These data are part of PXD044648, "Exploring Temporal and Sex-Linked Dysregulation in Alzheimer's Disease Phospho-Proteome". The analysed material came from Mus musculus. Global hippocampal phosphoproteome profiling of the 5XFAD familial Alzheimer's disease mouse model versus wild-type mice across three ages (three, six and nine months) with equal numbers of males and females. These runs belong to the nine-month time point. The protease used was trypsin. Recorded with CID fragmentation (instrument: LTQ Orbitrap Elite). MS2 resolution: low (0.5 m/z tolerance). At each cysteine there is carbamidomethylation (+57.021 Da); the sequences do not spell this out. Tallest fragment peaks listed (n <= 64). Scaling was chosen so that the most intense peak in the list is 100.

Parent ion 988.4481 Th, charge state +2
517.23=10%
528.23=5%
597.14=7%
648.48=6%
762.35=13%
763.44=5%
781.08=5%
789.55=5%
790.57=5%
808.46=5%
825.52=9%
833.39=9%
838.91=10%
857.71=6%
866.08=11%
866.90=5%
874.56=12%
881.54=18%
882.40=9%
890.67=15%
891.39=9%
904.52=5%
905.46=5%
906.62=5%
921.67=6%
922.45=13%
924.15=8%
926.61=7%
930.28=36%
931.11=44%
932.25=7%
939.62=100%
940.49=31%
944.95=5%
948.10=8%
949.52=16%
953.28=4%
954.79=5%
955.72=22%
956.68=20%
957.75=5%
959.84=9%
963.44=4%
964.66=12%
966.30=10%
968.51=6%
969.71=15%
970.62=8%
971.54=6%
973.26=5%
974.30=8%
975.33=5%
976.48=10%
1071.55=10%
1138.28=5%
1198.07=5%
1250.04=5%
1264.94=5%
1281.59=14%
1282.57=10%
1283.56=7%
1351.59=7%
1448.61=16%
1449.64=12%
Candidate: EVAEVS[+79.9663]PLS[+79.9663]AANMSIAVK (firm, 99%)
Modified residues: phosphorylation on S6 and phosphorylation on S9 | Monoisotopic mass: 1974.8775 Da | Mass error: +2.1 ppm | Share of listed intensity explained: 37% | Cleavages seen: 11 of 17 | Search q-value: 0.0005 | Protein match: Voltage-dependent P/Q-type calcium channel subunit alpha-1A (Cacna1a, P97445) | Protein positions: 747-764 | Organism: Mus musculus | Residues whose order the peaks leave open: E4-V5, P7-L8, S14-K18
Peak annotations: 517.23 = y5, 528.23 = b5, 597.14 = b6-H3PO4, 648.48 = y6, 762.35 = y7, 763.44 = y7 isotope, 825.52 = y16-H3PO4(2+), 833.39 = y8, 838.91 = y15(2+), 874.56 = y16(2+), 904.52 = y9, 905.46 = b8, 924.15 = y17(2+), 939.62 = precursor-H3PO4(2+), 974.30 = b9-H3PO4, 975.33 = b9-H3PO4 isotope, 1071.55 = y10, 1281.59 = y12, 1282.57 = y12 isotope, 1448.61 = y13 or b14-H3PO4